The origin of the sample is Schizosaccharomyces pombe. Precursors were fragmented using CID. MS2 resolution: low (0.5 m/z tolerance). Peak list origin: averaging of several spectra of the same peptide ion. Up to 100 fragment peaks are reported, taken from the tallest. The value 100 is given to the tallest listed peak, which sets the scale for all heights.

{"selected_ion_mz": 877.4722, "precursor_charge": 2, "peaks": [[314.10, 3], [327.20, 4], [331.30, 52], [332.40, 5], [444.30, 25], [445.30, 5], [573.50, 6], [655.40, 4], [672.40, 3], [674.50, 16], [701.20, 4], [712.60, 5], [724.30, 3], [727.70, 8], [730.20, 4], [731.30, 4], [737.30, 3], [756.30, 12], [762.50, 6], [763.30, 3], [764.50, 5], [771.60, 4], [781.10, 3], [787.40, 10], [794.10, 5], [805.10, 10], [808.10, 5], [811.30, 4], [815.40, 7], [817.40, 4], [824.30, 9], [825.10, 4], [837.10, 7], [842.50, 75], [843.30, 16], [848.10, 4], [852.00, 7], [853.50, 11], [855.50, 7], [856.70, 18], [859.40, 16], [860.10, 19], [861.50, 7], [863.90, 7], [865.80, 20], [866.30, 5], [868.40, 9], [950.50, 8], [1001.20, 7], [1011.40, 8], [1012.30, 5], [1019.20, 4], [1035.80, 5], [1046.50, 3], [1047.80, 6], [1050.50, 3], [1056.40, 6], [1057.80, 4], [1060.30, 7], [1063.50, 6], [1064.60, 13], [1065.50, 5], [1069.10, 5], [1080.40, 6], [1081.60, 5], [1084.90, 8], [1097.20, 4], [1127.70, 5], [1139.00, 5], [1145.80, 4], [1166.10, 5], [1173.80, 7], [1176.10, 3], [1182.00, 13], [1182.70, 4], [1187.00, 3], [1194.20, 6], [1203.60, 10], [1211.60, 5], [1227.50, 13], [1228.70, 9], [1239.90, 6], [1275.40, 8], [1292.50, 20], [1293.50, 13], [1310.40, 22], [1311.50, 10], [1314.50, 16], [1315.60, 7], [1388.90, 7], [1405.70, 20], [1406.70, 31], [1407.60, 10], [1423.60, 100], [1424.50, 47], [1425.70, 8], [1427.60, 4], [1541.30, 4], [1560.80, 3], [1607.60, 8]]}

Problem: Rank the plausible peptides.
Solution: VLNLSYNYLTEIPSK [firm, 99%]

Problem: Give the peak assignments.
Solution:
314.10 → y3-NH3
327.20 → b3
331.30 → y3
444.30 → y4
445.30 → y4 13C
573.50 → y5
672.40 → b6-H2O
674.50 → y6
787.40 → y7
868.40 → prec-H2O^2+
1046.50 → y9-H2O
1063.50 → b9-NH3
1064.60 → y9
1065.50 → y9 13C
1227.50 → y10
1228.70 → y10 13C
1292.50 → b11-H2O
1293.50 → b11-H2O 13C
1310.40 → b11
1311.50 → b11 13C
1314.50 → y11
1315.60 → y11 13C
1405.70 → b12-H2O
1406.70 → b12-NH3
1407.60 → b12-NH3 13C
1423.60 → b12
1424.50 → b12 13C
1427.60 → y12
1607.60 → b14

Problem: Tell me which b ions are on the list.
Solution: b3, b11, b12 and b14.

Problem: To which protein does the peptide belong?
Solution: Adenylate cyclase (cyr1, P14605), residues 834 to 848.